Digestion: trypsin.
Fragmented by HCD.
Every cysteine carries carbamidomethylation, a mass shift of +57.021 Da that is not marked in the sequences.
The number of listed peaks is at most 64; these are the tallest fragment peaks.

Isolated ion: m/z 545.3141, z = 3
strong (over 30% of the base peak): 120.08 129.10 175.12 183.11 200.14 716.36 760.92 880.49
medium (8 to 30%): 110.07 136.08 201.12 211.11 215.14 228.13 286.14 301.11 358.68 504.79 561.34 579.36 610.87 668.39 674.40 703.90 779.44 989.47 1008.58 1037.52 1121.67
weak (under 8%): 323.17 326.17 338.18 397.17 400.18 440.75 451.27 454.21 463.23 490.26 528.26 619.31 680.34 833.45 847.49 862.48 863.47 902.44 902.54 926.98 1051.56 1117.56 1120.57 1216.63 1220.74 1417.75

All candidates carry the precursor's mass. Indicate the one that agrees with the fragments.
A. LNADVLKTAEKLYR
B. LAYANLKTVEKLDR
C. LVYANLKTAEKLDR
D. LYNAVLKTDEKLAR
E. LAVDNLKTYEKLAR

A = LNADVLKTAEKLYR.

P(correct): 0.99
Peaks accounted for:
175.12  y1
338.18  y2
451.27  y3
579.36  y4
779.44  y6
880.49  y7
440.75  y7²⁺
1008.58  y8
504.79  y8²⁺
1121.67  y9
561.34  y9²⁺
1220.74  y10
610.87  y10²⁺
668.39  y11²⁺
703.90  y12²⁺
760.92  y13²⁺
228.13  b2
862.48  y7-H2O
863.47  y7-NH3
211.11  b2-NH3
397.17  b4-NH3
200.14  a2
286.14  ADV internal
301.11  NAD internal
400.18  NADV internal
136.08  Y immonium